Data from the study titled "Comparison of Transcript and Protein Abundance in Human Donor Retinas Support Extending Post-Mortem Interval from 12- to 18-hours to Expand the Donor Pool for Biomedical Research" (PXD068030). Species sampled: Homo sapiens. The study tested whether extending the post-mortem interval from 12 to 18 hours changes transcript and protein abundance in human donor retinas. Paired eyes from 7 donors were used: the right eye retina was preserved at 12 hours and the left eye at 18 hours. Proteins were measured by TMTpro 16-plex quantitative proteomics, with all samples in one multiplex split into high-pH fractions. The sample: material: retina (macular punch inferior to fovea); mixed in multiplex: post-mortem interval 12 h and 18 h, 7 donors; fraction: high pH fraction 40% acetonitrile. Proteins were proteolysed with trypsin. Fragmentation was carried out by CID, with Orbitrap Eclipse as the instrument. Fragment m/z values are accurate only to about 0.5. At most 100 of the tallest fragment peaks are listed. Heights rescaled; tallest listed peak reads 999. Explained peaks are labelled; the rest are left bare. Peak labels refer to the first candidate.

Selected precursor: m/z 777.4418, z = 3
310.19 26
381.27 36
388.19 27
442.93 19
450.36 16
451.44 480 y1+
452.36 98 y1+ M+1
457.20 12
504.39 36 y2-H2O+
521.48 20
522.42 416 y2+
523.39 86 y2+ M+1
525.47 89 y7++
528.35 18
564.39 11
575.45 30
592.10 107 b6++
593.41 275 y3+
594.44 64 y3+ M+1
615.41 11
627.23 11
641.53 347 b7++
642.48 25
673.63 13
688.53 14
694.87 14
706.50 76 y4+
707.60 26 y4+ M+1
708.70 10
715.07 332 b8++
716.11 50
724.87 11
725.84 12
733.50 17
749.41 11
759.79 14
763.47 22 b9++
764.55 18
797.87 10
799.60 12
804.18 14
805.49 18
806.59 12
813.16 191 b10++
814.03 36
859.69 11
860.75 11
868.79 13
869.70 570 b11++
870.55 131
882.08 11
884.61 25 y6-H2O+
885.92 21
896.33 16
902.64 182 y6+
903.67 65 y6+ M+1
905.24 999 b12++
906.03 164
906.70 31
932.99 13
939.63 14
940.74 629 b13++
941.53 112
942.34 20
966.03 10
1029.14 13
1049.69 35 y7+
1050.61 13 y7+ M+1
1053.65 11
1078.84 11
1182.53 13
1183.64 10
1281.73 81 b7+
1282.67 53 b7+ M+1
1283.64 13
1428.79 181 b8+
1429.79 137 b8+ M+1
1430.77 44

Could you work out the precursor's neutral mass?
Taking the proton mass 1.00728 off the m/z and then multiplying by 3 gives 2329.304 Da.

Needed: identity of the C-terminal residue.
K (lysine).

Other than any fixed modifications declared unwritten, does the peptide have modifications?
Yes; a TMTpro tag on the N-terminus and a TMTpro tag on K14.

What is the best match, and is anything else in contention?
- (tmtpro)-YFYFQEVFPVLAAK(tmtpro)	high

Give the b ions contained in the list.
b6, b7, b8, b9, b10, b11, b12 and b13.

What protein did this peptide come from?
Isoform 2 of Programmed cell death 6-interacting protein (PDCD6IP, Q8WUM4-2), residues 240 to 253.